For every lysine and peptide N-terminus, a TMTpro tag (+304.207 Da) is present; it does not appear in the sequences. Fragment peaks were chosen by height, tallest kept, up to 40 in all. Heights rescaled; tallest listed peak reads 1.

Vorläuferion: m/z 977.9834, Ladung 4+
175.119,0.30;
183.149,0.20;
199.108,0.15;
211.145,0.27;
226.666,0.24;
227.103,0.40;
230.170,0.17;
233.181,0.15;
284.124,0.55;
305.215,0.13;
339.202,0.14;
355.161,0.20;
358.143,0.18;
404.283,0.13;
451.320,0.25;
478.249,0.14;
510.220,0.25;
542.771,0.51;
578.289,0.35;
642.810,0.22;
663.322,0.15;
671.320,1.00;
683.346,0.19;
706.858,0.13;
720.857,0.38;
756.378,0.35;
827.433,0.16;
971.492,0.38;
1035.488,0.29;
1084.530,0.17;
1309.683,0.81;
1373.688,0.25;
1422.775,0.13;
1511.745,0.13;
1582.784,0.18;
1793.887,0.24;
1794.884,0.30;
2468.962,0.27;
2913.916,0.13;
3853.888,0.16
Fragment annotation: y1 +R (175.119), y6 (663.322), y10 (1035.488), y13 +PLQ (1373.688), b4 (827.433), b5^2 +Q (478.249), b6 +E (1084.530), b6^2 (542.771), b7^2 +A (578.289), b8^2 +E (642.810), b9^2 +G (671.320), b10^2 +V (720.857), b11 +A (1511.745), b11^2 (756.378), b12 +A (1582.784), y10-64 (971.492), y13-64 (1309.683), y14-64 (1422.775), LP-28 internal (183.149), PE-28 internal (199.108), LP internal (211.145), PE internal (227.103), PAD internal (284.124), PLQ internal (339.202), APAD internal (355.161), PEM internal (358.143), PADPE internal (510.220), intact tag (305.215)
First choice: HQQEQEAEGVAAPADPEMVTLPLQPSSTM[Oxidation]GQVGR, 0.90
Modifications: oxidation on M29; Chemical formula: C158[13C]7H267N45[15N]2O58S2; Theoretical neutral mass: 3907.9005 Da; Error: +1.0 ppm; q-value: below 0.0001; Protein's organism: Homo sapiens; Order taken from the database: H1-E4, P13-L21, P22-Q24, P25-T28, M29-G33

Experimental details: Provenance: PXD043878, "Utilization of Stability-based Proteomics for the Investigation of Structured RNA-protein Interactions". Source species: Homo sapiens. Experimental condition: strain: LNCaP; material: nuclear lysate. Protease for the digest: trypsin. Instrument and fragmentation method: Orbitrap Exploris 480, HCD.